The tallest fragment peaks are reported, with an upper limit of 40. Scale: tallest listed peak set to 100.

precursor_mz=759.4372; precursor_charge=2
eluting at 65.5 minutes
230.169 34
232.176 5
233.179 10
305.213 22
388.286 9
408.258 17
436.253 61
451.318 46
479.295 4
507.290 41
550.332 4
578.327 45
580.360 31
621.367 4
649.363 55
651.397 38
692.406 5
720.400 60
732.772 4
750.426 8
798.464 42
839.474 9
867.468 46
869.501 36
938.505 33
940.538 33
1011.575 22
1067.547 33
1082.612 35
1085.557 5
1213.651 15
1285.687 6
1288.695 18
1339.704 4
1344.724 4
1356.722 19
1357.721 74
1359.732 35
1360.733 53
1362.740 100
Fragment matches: cleaved tag = 305.213; a1 = 408.258; b1 = 436.253; y1 = 451.318; a2 = 479.295; b2 = 507.290; a3 = 550.332; b3 = 578.327; y2 = 580.360; a4 = 621.367; b4 = 649.363; y3 = 651.397; a5 = 692.406; b5 = 720.400; precursor-18^2 = 750.426; y4 = 798.464; a6 = 839.474; b6 = 867.468; y5 = 869.501; b7 = 938.505; y6 = 940.538; y7 = 1011.575; b8 = 1067.547; y8 = 1082.612
Plausible peptides: {"[+304.2071]-MAAAAFAEK[+304.2071]": "99%"}
Modifications: a TMTpro tag on the N-terminus and a TMTpro tag on K9
Elemental formula: C56[13C]14H114N12[15N]4O18S
Theoretical neutral mass: 1516.8569 Da
Backbone bonds with an ion: 8 of 8
Protein match: PRELI domain containing protein 3B (PRELID3B, Q9Y3B1)
Protein positions: 186-194
Protein's organism: Homo sapiens
Observed mass: 1516.860 Da
Termini: one end was not made by the enzyme

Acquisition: The sample originates from Homo sapiens. The study asks how MEK inhibition changes the repertoire of MHC-I-presented peptides in NRAS or BRAF mutant melanoma cell lines. Quantitative immunopeptidomics, with ubiquitination and protein expression profiling, compared MEK inhibitor-treated cells with controls to find upregulated tumor antigens that can then be targeted with pMHC-specific T cell engagers and antibody drug conjugates. The sample: strain: SK-MEL-28; material: melanoma cells. enzyme=trypsin. Note that the data were acquired on Orbitrap Exploris 480 with HCD fragmentation.